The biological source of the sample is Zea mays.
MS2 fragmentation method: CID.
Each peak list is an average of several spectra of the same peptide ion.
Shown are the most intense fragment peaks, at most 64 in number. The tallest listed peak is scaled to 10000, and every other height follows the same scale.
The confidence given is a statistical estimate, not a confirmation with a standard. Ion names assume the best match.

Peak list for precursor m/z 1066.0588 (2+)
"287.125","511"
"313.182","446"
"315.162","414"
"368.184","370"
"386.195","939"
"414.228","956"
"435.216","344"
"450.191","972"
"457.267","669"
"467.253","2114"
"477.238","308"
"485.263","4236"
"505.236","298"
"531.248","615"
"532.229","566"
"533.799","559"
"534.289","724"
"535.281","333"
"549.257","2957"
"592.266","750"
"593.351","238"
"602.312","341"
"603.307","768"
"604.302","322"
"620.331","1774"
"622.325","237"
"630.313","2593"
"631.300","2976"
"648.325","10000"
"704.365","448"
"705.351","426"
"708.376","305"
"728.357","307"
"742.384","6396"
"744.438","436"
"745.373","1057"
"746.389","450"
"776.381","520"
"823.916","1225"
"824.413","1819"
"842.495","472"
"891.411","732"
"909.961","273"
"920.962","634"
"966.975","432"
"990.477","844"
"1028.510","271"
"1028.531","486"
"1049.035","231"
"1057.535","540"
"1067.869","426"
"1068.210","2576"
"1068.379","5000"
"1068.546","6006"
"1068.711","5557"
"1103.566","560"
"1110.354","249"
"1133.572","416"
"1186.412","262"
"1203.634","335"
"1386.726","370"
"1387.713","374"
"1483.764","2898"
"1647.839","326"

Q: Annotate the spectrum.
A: 287.13 [internal NTA] | 313.18 [b3] | 315.16 [internal VNT] | 386.20 [internal VNTA] | 414.23 [b4] | 450.19 [internal NTAY] | 457.27 [a5] | 467.25 [b5-H2O] | 485.26 [b5] | 592.27 [y5] | 593.35 [internal PPSVLV] | 620.33 [a6] | 630.31 [b6-H2O] | 631.30 [b6-NH3] | 648.33 [b6] | 705.35 [y6] | 728.36 [b7-NH3] | 742.38 [y14²⁺] | 745.37 [b7] | 746.39 [b7 M+1] | 776.38 [y7] | 823.92 [y15²⁺] | 824.41 [b8-H2O] | 891.41 [y8] | 909.96 [y17²⁺] | 966.98 [y18²⁺] | 990.48 [y9] | 1028.53 [b10] | 1057.54 [precursor-NH3²⁺] | 1103.57 [y10] | 1386.73 [y13] | 1387.71 [y13 M+1] | 1483.76 [y14]

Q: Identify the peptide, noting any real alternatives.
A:
1. VVNTAYPPSVLVDAINEAMK (very high)

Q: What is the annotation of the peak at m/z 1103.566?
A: The m/z 1103.566 peak is y10, meaning the last 10 residues (LVDAINEAMK), charge 1+.